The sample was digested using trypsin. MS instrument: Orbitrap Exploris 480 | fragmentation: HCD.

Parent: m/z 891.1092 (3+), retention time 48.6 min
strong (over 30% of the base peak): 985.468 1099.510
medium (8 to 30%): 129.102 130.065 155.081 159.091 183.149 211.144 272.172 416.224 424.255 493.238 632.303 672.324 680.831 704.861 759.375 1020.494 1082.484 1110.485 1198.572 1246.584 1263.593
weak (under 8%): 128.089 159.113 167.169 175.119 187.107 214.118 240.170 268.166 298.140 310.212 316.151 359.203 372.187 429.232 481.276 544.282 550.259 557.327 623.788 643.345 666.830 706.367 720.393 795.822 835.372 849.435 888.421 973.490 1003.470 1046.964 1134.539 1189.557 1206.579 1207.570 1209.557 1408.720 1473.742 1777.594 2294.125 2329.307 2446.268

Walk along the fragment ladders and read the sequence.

Neutral precursor mass: 2670.306 Da, from m/z 891.1092 at charge 3+.

y ions, from the C-terminus, starting at water plus a proton (19.018):
y1 175.119: +156.101 = R
y2 272.172: +97.053 = P
y3 359.203: +87.031 = S
y4 416.224: +57.021 = G
y5 544.282: +128.058 = Q
y7 759.375: +215.093 = maybe N + T, or Q + S; order not shown
y8 888.421: +129.046 = E
y9 985.468: +97.047 = P
y10 1099.510: +114.042 = N
y11 1198.572: +99.062 = V
y13 1408.720: +210.148 = maybe L/I + P; order not shown
Subtracting the last y ion from MH+: 1262.59 = a gap, not read here

b ions in order from the N-terminus, measured from a proton (1.007):
b2 187.107: +186.100 = maybe S + V; order not shown
b3 316.151: +129.044 = E
b4 429.232: +113.081 = L/I
b5 557.327: +128.095 = K
b6 720.393: +163.066 = Y
b7 849.435: +129.042 = E
b9 1020.494: +171.059 = maybe G + N; order not shown
b10 1206.579: +186.085 = W
b11 1263.593: +57.014 = G
b13 1473.742: +210.149 = maybe L/I + P; order not shown

These steps get as far as <186.100>ELKYE<171.059>WG<210.149>VNPE<215.093>QGSPR, leaving the gaps open. Each L may be isoleucine.

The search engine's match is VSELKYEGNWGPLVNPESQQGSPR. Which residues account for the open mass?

The gap of 186.100 is VS, calculated 186.100.
The gap of 171.059 is GN, calculated 171.064.
The gap of 210.149 is PL, calculated 210.137.
The gap of 215.093 is SQ, calculated 215.091.
Whole peptide: calculated 2670.304 Da, measured 2670.306.

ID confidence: high
Assignments:
175.119: y1
272.172: y2
359.203: y3
416.224: y4
544.282: y5
759.375: y7
888.421: y8
985.468: y9
493.238: y9^2+
1099.510: y10
550.259: y10^2+
1198.572: y11
1408.720: y13
704.861: y13^2+
187.107: b2
316.151: b3
429.232: b4
557.327: b5
720.393: b6
849.435: b7
1020.494: b9
1206.579: b10
1263.593: b11
632.303: b11^2+
680.831: b12^2+
1473.742: b13
1082.484: y10-17
298.140: b3-18
1003.470: b9-17
1189.557: b10-17
1246.584: b11-17
623.788: b11-17^2+
672.324: b12-17^2+
159.113: a2
155.081: internal GP
183.149: internal PL-28
211.144: internal PL
214.118: internal VN
268.166: internal GPL
310.212: internal PLV
424.255: internal PLVN
159.091: immonium W